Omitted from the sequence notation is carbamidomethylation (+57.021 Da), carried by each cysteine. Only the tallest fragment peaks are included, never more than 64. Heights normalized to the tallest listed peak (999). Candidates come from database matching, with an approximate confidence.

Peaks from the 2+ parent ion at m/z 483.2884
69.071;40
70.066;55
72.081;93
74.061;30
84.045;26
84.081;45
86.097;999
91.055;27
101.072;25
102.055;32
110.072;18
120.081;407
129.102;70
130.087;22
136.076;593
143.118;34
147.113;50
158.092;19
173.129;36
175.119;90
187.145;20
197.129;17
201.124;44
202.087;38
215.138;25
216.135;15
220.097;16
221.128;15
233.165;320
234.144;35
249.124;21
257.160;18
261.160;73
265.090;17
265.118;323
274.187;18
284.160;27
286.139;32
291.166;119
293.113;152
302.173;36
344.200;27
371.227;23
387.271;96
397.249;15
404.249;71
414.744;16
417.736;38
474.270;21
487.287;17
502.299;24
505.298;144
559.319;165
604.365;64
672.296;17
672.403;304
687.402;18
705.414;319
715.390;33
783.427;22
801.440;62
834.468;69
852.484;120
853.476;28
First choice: IFTVTLGSK
Certainty: firm, 99%
Formula: C45H76N10O13
Monoisotopic mass: 964.5593 Da
Precursor mass error: +3.0 ppm
Explained intensity: 59%
Protein: ABC transporter, ATP-binding protein (ANACAC_03753, B0MJE1)
Protein positions: 223-231
Organism: Anaerostipes caccae
Measured neutral mass: 964.562 Da
Peaks accounted for: 86.097 Imm-L/I, 120.081 Imm-F, 233.165 a2, 705.414 y7, 505.298 y5, 852.484 y8, 291.166 y3, 72.081 Imm-V, 261.160 b2, 404.249 y4, 129.102 y1-H2O, 834.468 y8-H2O, 604.365 y6, 147.113 y1, 84.081 Imm-K-NH3, 201.124 int. TV, 417.736 y8-H2O++, 302.173 int. TVT, 173.129 int. TV-CO, 234.144 y2, 74.061 Imm-T, 344.200 b3-H2O, 284.160 int. TVT-H2O, 215.138 int. TL, 371.227 int. VTLG, 130.087 y1-NH3, 249.124 int. FT, 187.145 int. TL-CO, 687.402 y7-H2O, 197.129 int. TL-H2O, 487.287 y5-H2O, 221.128 int. FT-CO, 216.135 y2-H2O
Looks chimeric with: YELGDIVR (2+, m/z 482.76): 175.119 y1, 274.187 y2, 293.113 b2, 387.271 y3, 502.299 y4, 559.319 y5, 672.403 y6

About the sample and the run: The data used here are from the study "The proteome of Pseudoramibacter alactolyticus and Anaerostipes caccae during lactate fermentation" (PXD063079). The study's record names Anaerostipes caccae and Pseudoramibacter alactolyticus. Recorded for this sample: material: cells; time: mid-exponential phase. Enzyme: trypsin. Instrument: Q Exactive (fragmentation by HCD).